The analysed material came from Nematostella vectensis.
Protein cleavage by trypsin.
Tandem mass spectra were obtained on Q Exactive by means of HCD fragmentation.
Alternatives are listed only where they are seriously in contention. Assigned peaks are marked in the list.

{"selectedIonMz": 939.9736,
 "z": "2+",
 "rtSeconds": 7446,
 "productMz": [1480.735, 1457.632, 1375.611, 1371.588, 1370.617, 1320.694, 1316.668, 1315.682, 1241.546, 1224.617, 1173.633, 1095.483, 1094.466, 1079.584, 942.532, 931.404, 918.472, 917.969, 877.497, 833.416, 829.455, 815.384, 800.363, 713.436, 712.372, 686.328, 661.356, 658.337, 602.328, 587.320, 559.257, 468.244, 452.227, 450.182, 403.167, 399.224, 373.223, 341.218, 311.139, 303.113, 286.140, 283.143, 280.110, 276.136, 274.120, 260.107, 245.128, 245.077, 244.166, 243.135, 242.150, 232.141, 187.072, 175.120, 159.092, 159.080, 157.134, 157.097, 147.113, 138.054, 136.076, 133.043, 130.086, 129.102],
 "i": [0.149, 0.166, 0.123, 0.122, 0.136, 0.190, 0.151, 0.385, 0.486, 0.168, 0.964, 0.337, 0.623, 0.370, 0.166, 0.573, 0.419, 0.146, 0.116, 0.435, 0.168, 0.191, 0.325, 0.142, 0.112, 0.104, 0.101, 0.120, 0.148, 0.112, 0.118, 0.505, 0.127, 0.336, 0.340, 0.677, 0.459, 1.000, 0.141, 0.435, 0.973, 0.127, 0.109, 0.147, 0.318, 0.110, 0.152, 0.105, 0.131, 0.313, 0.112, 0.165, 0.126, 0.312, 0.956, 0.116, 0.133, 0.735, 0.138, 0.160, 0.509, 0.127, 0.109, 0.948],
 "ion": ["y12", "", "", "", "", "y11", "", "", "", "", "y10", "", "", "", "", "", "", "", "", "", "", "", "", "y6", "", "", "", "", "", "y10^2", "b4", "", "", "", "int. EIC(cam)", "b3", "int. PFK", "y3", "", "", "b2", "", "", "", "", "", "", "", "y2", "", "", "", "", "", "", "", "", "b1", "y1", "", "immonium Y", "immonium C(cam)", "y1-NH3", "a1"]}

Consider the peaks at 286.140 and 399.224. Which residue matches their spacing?
gap=113.084; residue=leucine or isoleucine (L/I); residue mass=113.084

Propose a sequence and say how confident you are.
(carb)-IEIC(cam)FPAEYPFKPPK - 85%; or another sequence or form - 15%

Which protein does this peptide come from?
E2 ubiquitin-conjugating enzyme (NEMVEDRAFT_v1g235862, A7SRR4), residues 53 to 67.

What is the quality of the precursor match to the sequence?
The calculated m/z equals 939.9766; accordingly, the error equals -3.2 ppm.